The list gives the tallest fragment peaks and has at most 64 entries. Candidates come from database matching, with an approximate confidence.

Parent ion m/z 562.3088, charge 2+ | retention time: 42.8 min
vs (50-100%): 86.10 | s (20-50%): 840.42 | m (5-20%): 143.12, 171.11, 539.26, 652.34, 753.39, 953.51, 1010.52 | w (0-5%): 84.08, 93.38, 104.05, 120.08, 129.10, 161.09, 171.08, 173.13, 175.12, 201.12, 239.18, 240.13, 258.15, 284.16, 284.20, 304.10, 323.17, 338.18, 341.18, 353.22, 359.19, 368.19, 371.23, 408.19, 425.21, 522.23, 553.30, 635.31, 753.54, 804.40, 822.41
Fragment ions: 175.12 (y1 +R); 338.18 (y2 +Y); 425.21 (y3 +S); 539.26 (y4 +N); 652.34 (y5 +L); 753.39 (y6 +T); 840.42 (y7 +S); 953.51 (y8 +I); 1010.52 (y9 +G); 171.11 (b2 +IG); 284.20 (b3 +I); 371.23 (b4 +S); 408.19 (y3-NH3); 522.23 (y4-NH3); 635.31 (y5-NH3); 368.19 (y6-H2O(2+)); 822.41 (y7-H2O); 353.22 (b4-H2O); 143.12 (a2); 553.30 (precursor-H2O(2+)); 173.13 (int(IS-CO)); 201.12 (int(IS)); 240.13 (int(GIS-H2O)); 258.15 (int(GIS)); 359.19 (int(GIST)); 86.10 (imm. L/I)
Candidate peptides:
1. IGISTLNSYR	0.99
PTMs: none
Precursor mass error: -0.2 ppm
Bond coverage: 9 of 9
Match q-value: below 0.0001

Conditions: Sampled organism(s): Maribacter sp. MAR_2009_72. The sample: strain: MAR_2009_72 (DSM 29384); material: cells; medium: HaHa_100V with 0.3 g/L casamino acids; treatment: galactose; dose: 2 g/L; time: harvest at OD600 0.25. Protease: trypsin. Spectra from Q Exactive HF, fragmentation method HCD.